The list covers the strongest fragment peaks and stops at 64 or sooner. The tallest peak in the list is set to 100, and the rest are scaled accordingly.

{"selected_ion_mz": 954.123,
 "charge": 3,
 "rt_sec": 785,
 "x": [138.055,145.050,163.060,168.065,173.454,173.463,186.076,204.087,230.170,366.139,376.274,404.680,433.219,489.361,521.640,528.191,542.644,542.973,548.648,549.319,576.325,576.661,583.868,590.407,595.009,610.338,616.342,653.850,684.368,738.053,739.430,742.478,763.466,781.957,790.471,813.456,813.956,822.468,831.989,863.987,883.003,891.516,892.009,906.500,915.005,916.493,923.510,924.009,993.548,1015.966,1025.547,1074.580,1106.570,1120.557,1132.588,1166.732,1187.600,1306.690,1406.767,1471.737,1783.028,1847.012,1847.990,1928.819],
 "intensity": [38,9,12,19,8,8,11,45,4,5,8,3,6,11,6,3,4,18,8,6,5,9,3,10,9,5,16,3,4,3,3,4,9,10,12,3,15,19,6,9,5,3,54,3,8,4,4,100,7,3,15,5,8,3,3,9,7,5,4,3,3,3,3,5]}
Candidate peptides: {"(tmt)-NM(ox)QIAN(HexNAc2Hex5)HTLK(tmt)": "fairly confident, 90%"}
Intensity explained: 51%; Organism: Homo sapiens; Precursor neutral mass: 2859.347 Da; Stretches of unproven order: N1-H7
Matched peaks: oxonium HexNAc fragment 138.055, oxonium HexNAc-2H2O 168.065, oxonium HexNAc-H2O 186.076, oxonium HexNAc 204.087, whole tag 230.170, oxonium HexHexNAc 366.139, y(1) 376.274, y(2) 489.361, oxonium Hex2HexNAc 528.191, Y0³⁺ 548.648, y(3) 590.407, Y1³⁺ 616.342, Y3³⁺ 738.053, b(5)-CH4SO 739.430, Y0²⁺ 822.468, Y1²⁺ 924.009, Y2²⁺ 1025.547, Y3²⁺ 1106.570, Y4²⁺ 1187.600, Y1 1847.012

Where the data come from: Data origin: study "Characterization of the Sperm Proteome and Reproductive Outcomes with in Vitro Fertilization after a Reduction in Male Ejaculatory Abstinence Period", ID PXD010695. The biological source of the sample is Homo sapiens. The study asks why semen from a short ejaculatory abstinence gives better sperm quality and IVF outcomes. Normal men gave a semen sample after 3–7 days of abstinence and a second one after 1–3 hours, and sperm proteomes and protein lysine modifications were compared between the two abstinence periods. Experimental condition: material: sperm from semen; clinical group: normal. The digestion used trypsin. MS instrument: Orbitrap Fusion | fragmentation: HCD.